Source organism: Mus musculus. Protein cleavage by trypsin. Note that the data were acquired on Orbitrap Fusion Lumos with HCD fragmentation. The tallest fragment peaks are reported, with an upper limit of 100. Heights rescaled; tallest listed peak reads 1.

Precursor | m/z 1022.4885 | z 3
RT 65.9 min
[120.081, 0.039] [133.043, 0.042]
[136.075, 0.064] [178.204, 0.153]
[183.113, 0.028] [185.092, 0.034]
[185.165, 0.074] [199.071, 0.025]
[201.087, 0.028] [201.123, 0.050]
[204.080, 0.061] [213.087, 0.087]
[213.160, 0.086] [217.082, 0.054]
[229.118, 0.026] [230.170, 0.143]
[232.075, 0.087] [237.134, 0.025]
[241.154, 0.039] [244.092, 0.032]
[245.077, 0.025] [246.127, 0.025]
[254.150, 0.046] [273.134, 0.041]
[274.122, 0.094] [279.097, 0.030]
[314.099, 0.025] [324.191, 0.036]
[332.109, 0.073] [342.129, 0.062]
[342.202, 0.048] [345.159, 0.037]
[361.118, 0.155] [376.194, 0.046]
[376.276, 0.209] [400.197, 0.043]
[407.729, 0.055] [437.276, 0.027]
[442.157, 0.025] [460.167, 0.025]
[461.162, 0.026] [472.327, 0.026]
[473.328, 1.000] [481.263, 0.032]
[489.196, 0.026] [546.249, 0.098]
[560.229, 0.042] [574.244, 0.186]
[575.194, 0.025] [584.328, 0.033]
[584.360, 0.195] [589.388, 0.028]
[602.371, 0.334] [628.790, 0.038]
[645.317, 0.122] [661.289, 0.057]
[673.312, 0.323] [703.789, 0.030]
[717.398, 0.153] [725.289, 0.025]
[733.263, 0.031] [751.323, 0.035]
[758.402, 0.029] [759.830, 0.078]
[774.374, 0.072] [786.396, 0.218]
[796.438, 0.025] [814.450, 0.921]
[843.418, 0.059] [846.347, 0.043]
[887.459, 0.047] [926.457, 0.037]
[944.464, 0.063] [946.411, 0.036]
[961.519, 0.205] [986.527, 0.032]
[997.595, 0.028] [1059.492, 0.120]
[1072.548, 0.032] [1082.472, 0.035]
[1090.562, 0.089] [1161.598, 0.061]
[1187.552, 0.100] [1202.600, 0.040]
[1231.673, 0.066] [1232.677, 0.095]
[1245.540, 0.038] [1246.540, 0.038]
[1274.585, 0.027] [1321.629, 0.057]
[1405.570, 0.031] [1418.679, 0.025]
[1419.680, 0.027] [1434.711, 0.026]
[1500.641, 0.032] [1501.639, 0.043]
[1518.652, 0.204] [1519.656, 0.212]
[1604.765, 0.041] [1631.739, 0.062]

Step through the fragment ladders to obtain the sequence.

The precursor at m/z 1022.4885, charge 3+, has a neutral mass of 3064.444 Da.

y series, read from the C-terminus, starting from water plus a proton (19.018):
y1 376.276: +357.258 = K(+229.16)
y2 473.328: +97.052 = P
y3 602.371: +129.043 = E
y4 717.398: +115.027 = D
y5 814.450: +97.052 = P
y6 961.519: +147.069 = F
y7 1090.562: +129.043 = E
y8 1161.598: +71.036 = A
y9 1321.629: +160.031 = C(+57.02)
y10 1434.711: +113.082 = L/I
Interval from the last y ion to the full peptide (MH+): 1630.74 = residues left unassigned

With a proton (1.007) as the starting point, the b ladder from the N-terminus reads:
b2 274.122: +273.115 = tentatively C(+57.02) + L/I, or S + W, order unknown
b4 574.244: +300.122 = tentatively H + Y, or N + W, order unknown
b5 673.312: +99.068 = V
b6 786.396: +113.084 = L/I
b7 843.418: +57.022 = G
b8 944.464: +101.046 = T
b9 1059.492: +115.028 = D
b10 1187.552: +128.060 = Q
b11 1274.585: +87.033 = S
b13 1518.652: +244.067 = tentatively D + E, order unknown
b14 1631.739: +113.087 = L/I

Reading, N- to C-terminus: (273.115 Da)(300.122 Da)VLGTDQS(244.067 Da)LLC(cam)AEFPDEPK(tmt) (unresolved stretches are given as masses). I and L are not distinguished.

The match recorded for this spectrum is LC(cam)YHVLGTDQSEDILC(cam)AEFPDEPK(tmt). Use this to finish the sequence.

- LC(cam): calculated 273.115, observed 273.115
- YH: calculated 300.122, observed 300.122
- ED: calculated 244.070, observed 244.067
Total: 3064.436 Da calculated, 3064.444 Da from the precursor.

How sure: 0.99
Fragment annotation: 120.081 F immonium | 133.043 C(cam) immonium | 136.075 Y immonium | 185.092 int. PD-CO | 185.165 int. VL-CO | 199.071 int. TD-H2O | 201.087 int. AE | 201.123 int. DI-CO | 204.080 int. C(cam)A-CO | 213.087 int. PD | 213.160 int. VL | 217.082 int. TD | 229.118 int. DI | 230.170 intact tag | 232.075 int. C(cam)A | 237.134 int. HV | 244.092 int. DQ | 245.077 int. ED | 246.127 a2+ | 274.122 b2+ | 314.099 int. SED-H2O | 332.109 int. SED | 342.129 int. PDE | 342.202 int. DIL | 345.159 int. LC(cam)A | 361.118 int. C(cam)AE | 376.276 y1+ | 400.197 int. YHV | 407.729 y5++ | 460.167 int. DQSE | 461.162 int. C(cam)YH | 473.328 y2+ | 481.263 y6++ | 489.196 int. EFPD | 546.249 a4+ | 560.229 int. C(cam)YHV | 574.244 b4+ | 584.360 y3-H2O+ | 602.371 y3+ | 628.790 b11-H2O++ | 645.317 a5+ | 673.312 b5+ | 717.398 y4+ | 751.323 b13-NH3++ | 758.402 a6+ | 759.830 b13++ | 786.396 b6+ | 796.438 y5-H2O+ | 814.450 y5+ | 843.418 b7+ | 926.457 b8-H2O+ | 944.464 b8+ | 961.519 y6+ | 1059.492 b9+ | 1072.548 y7-H2O+ | 1090.562 y7+ | 1161.598 y8+ | 1187.552 b10+ | 1274.585 b11+ | 1321.629 y9+ | 1434.711 y10+ | 1500.641 b13-H2O+ | 1501.639 b13-NH3+ | 1518.652 b13+ | 1519.656 b13+ iso1 | 1631.739 b14+